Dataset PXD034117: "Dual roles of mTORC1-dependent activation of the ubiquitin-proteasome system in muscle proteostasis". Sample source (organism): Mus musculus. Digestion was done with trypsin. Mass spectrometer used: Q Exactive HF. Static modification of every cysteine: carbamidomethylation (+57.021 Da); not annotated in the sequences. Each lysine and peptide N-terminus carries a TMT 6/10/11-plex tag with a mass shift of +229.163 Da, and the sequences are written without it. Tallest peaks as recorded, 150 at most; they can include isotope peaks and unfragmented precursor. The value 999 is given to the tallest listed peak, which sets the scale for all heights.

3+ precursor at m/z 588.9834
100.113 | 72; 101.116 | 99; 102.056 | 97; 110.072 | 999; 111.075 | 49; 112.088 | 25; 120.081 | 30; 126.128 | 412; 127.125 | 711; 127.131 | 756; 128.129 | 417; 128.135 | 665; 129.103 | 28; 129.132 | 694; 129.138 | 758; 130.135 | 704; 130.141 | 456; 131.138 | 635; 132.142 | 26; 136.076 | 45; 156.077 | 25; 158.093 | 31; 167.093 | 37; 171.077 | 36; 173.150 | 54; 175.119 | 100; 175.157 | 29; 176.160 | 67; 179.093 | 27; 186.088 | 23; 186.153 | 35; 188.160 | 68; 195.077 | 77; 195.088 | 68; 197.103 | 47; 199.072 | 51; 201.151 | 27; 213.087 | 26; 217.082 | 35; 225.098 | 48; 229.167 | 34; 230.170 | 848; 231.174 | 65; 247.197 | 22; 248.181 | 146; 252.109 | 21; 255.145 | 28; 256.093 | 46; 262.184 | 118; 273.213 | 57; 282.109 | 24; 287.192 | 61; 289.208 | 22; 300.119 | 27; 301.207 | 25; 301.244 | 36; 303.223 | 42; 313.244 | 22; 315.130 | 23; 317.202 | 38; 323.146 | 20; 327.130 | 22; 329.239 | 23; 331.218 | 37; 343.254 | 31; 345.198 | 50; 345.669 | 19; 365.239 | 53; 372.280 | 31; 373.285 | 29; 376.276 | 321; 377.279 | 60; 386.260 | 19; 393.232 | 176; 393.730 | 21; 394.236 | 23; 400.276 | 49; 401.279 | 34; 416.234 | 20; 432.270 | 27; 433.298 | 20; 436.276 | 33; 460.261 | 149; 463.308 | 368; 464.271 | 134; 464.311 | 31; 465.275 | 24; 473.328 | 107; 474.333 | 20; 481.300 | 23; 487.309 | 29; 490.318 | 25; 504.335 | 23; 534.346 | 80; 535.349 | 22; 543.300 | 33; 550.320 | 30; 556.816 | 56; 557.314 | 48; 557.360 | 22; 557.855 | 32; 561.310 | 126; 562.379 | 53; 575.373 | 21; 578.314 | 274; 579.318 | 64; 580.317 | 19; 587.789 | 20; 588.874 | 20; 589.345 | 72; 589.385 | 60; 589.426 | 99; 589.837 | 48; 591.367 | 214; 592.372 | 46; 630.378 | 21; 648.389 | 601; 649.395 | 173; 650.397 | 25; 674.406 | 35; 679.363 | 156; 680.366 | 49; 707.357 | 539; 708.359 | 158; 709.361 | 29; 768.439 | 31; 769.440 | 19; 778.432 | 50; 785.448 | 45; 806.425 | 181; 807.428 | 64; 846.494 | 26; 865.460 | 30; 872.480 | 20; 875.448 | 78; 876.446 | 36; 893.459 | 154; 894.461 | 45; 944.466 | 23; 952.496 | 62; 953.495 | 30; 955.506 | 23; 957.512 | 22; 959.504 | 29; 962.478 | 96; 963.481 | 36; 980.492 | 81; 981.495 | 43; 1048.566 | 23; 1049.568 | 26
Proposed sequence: YANEVSSHGGASK (99%)
Modifications: only the fixed ones | Chemical formula: C70[13C]8H123N19[15N]2O25 | Precursor mass error: +4.3 ppm | Share of listed intensity explained: 80% | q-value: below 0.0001 | Protein: Signal recognition particle subunit SRP68 (Srp68, Q8BMA6) | Species: Mus musculus
Identified fragments: [(102.056, "imm. E"), (110.072, "imm. H"), (111.075, "imm. H 13C"), (126.128, "reporter"), (127.125, "reporter"), (127.131, "reporter"), (128.129, "reporter"), (128.135, "reporter"), (129.132, "reporter"), (129.138, "reporter"), (130.135, "reporter"), (130.141, "reporter"), (131.138, "reporter"), (132.142, "reporter 13C"), (136.076, "imm. Y"), (158.093, "internal-AN-CO"), (167.093, "internal-HG-CO"), (186.088, "internal-AN"), (195.088, "internal-HG"), (197.103, "internal-SH-CO"), (225.098, "internal-SH"), (230.170, "whole tag"), (231.174, "whole tag 13C"), (252.109, "internal-HGG"), (315.130, "internal-ANE"), (323.146, "internal-HGGA"), (365.239, "a1"), (376.276, "y1"), (377.279, "y1 13C"), (393.232, "b1"), (394.236, "b1 13C"), (436.276, "a2"), (463.308, "y2"), (464.271, "b2"), (464.311, "y2 13C"), (465.275, "b2 13C"), (534.346, "y3"), (535.349, "y3 13C"), (550.320, "a3"), (578.314, "b3"), (579.318, "b3 13C"), (580.317, "b3 13C2"), (591.367, "y4"), (592.372, "y4 13C"), (630.378, "y5-H2O"), (648.389, "y5"), (649.395, "y5 13C"), (650.397, "y5 13C2"), (679.363, "a4"), (680.366, "a4 13C"), (707.357, "b4"), (708.359, "b4 13C"), (709.361, "b4 13C2"), (778.432, "a5"), (785.448, "y6"), (806.425, "b5"), (807.428, "b5 13C"), (865.460, "a6"), (872.480, "y7"), (875.448, "b6-H2O"), (876.446, "b6-H2O 13C"), (893.459, "b6"), (894.461, "b6 13C"), (952.496, "a7"), (953.495, "a7 13C"), (959.504, "y8"), (962.478, "b7-H2O"), (963.481, "b7-H2O 13C"), (980.492, "b7"), (981.495, "b7 13C")]